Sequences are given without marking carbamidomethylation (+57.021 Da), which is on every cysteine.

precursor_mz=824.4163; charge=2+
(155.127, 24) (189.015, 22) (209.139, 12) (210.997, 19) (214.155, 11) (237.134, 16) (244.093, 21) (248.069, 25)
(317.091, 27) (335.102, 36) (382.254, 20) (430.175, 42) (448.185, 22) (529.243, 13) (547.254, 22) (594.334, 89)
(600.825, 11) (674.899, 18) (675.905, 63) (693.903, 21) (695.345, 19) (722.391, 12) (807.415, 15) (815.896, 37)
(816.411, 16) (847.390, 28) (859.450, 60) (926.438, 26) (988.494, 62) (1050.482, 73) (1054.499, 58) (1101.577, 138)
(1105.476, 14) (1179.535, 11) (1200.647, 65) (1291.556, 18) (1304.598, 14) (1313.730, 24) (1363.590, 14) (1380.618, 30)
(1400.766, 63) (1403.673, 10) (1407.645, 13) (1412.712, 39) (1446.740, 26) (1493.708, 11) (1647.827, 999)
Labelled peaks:
155.127,y1
382.254,y3
594.334,y5
722.391,y6
859.450,y7
988.494,y8
1101.577,y9
1200.647,y10
600.825,y10++
1313.730,y11
1400.766,y12
248.069,b2
335.102,b3
448.185,b4
547.254,b5
926.438,b8
1054.499,b9
1380.618,b12
1493.708,b13
317.091,b3-H2O
430.175,b4-H2O
529.243,b5-H2O
1363.590,b12-NH3
815.896,parent-NH3++
1647.827,parent
Likeliest peptide: SCSLVLEHQPDNIK(+8.01)
Confidence: 99%
Formula: C63[13C]6H114N18[15N]2O24S
Mass error: +0.2 ppm
Matched intensity: 79%
Bond coverage: 11 of 13
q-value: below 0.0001
From protein: Peptidyl-prolyl cis-trans isomerase FKBP8 (FKBP8, Q14318)
Protein positions: 294-307
Observed mass: 1646.818 Da
Residues the ladder does not order: S1-C2, P10-D11

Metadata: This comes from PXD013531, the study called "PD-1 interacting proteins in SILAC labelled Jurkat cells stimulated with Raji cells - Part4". The sample originates from Homo sapiens. Conditions of this sample: strain: Jurkat T cells with heavy-labelled Raji B cells; material: PD-1-OST affinity-purified complexes from cell lysate; extract: Strep-Tactin affinity purification. The protease here was trypsin. Tandem mass spectra were obtained on Orbitrap Fusion Lumos. Peaks come from MaxQuant's processed lists, in which most multiply charged fragments are given as 1+.